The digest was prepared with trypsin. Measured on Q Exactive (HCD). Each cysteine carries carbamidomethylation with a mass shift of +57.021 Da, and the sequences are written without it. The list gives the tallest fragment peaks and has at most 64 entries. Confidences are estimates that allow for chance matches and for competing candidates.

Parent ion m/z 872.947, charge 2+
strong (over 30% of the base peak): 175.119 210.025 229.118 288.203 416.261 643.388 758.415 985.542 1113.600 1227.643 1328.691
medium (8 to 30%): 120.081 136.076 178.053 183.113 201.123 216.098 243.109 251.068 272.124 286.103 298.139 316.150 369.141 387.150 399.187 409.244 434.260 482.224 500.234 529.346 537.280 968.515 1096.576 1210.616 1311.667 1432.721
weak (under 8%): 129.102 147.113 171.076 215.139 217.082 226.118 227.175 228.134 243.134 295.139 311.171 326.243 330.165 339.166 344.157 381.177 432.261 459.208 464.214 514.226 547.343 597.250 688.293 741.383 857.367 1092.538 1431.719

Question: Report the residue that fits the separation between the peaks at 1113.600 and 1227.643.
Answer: A difference of 114.043 is observed; it matches asparagine (N), residue mass 114.043.

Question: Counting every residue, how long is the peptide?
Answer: 15 amino acid residues.

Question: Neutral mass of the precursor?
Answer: The value is 1743.879 Da, the product of (m/z − 1.00728) and 2.

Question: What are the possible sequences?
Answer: IDSTTNQNIDNLQIR, probability 99%

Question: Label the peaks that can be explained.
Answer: 175.119 [y(1)]; 201.123 [a(2)]; 216.098 [int TN]; 228.134 [int NI]; 229.118 [b(2)]; 243.109 [int NQ]; 288.203 [y(2)]; 298.139 [b(3)-H2O]; 316.150 [b(3)]; 344.157 [int TNQ]; 399.187 [b(4)-H2O]; 416.261 [y(3)]; 500.234 [b(5)-H2O]; 529.346 [y(4)]; 643.388 [y(5)]; 741.383 [y(6)-NH3]; 758.415 [y(6)]; 857.367 [b(8)-NH3]; 968.515 [y(8)-NH3]; 985.542 [y(8)]; 1096.576 [y(9)-NH3]; 1113.600 [y(9)]; 1210.616 [y(10)-NH3]; 1227.643 [y(10)]; 1311.667 [y(11)-NH3]; 1328.691 [y(11)]

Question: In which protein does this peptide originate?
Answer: Tetraspanin (PLOB_00038780, A0ABN8PB02), residues 129 to 143.

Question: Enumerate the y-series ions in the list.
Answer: y1, y2, y3, y4, y5, y6, y8, y9, y10 and y11.